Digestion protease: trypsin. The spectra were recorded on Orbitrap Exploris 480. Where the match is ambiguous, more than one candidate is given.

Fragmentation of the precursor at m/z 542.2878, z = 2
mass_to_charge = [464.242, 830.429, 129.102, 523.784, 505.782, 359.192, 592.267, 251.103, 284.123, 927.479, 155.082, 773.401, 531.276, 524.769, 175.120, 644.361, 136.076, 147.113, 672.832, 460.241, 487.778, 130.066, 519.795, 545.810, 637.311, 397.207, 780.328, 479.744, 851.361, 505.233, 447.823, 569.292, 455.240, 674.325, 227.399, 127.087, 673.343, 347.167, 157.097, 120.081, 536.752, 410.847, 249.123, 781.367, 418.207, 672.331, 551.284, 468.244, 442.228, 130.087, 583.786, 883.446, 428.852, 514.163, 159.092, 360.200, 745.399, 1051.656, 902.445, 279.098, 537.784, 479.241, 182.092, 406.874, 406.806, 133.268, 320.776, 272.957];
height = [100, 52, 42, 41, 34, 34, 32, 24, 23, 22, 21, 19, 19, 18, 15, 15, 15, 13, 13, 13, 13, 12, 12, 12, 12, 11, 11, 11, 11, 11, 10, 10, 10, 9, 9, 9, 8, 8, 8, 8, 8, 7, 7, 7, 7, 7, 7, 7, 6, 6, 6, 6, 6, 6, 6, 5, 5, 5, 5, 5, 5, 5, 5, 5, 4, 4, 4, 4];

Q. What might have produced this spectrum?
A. GVPGELATPDK 0.99

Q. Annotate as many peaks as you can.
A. a2 at 129.102, y1-NH3 at 130.087, y1 at 147.113, b2 at 157.097, internal PGE at 284.123, y3 at 359.192, internal PGEL at 397.207, y4-H2O at 442.228, y9-H2O++ at 455.240, y4 at 460.241, y9++ at 464.242, internal PGELA at 468.244, y5 at 531.276, internal PGELAT at 569.292, y6 at 644.361, y7 at 773.401, y8 at 830.429, y9 at 927.479

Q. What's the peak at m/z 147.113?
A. The peak at m/z 147.113 is assigned to y1, which represents the last residue (K), charge 1+.

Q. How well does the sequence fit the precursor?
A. Calculated m/z: 542.2877; error: +0.2 ppm.

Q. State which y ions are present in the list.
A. y1, y3, y4, y5, y6, y7, y8 and y9.